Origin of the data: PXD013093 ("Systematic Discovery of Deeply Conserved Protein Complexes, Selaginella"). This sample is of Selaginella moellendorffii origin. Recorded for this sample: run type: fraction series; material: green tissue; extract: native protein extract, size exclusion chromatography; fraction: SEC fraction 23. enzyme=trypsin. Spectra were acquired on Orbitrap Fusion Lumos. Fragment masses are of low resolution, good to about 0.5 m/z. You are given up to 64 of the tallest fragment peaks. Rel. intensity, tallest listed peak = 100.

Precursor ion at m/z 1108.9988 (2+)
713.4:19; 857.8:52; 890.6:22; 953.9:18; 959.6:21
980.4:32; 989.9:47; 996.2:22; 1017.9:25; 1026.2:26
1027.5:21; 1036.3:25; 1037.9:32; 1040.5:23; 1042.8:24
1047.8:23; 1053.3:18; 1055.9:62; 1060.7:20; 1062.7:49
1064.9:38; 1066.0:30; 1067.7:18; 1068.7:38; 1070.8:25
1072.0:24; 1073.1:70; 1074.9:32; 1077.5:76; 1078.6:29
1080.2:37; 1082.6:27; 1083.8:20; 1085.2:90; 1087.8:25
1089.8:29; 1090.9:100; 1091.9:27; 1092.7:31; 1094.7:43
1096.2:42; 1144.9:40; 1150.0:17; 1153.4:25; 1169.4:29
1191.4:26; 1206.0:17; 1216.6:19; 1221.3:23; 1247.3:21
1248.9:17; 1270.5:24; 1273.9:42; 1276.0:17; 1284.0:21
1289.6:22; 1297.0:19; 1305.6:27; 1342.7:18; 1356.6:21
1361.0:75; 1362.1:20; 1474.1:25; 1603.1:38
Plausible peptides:
  EELDKEISEGQDMAAYSSSK (0.99)
Modifications: none
Mass error: +1.8 ppm
Explained intensity: 22%
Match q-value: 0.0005
Protein: NAD-dependent epimerase/dehydratase domain-containing protein (SELMODRAFT_272082, D8T222)
Taxon: Selaginella moellendorffii
Peak annotations: y13 = 1361.0, b9-H2O = 1055.9, b7 = 857.8, y12 = 1273.9, y11 = 1144.9, y15 = 1603.1, y18++ = 980.4, y10-NH3 = 1070.8, y14 = 1474.1, y10 = 1087.8, y9 = 959.6, y13 M+1 = 1362.1